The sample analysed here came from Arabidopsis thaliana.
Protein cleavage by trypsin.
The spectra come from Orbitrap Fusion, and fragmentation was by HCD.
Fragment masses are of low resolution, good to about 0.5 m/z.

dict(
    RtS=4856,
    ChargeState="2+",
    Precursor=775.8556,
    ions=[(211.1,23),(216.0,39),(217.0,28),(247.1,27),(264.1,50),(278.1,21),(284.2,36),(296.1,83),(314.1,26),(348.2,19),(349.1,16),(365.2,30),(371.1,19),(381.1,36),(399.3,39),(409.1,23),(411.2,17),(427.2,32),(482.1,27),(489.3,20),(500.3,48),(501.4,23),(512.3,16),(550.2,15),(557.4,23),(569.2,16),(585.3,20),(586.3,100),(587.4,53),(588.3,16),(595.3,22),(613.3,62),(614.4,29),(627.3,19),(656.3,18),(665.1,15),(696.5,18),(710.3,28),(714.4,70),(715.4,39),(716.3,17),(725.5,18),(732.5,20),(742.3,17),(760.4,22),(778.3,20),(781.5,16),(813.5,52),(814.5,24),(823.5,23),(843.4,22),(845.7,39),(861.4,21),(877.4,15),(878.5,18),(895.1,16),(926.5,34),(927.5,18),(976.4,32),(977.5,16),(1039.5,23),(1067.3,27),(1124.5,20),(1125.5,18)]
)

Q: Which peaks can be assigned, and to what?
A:
* 296.1 = b(3)-H2O
* 264.1 = y(2)
* 926.5 = b(9)
* 427.2 = b(4)
* 365.2 = y(3)
* 217.0 = b(2)
* 710.3 = b(7)
* 314.1 = b(3)
* 409.1 = b(4)-H2O
* 1039.5 = b(10)
* 1124.5 = y(10)
* 927.5 = b(9) 13C
* 1125.5 = y(10) 13C
* 512.3 = y(4)

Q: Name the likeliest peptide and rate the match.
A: ESPIPDASELFTNM, probability 0.98

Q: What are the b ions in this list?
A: b2, b3, b4, b7, b9 and b10.

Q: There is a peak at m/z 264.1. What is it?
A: m/z 264.1 is y(2): the last 2 residues (NM), charge 1+.

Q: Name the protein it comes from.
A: Pyruvate dehydrogenase E1 component subunit alpha-2, mitochondrial (IAR4, Q8H1Y0), residues 358 to 371 (not unique: other genes encoding it, 2).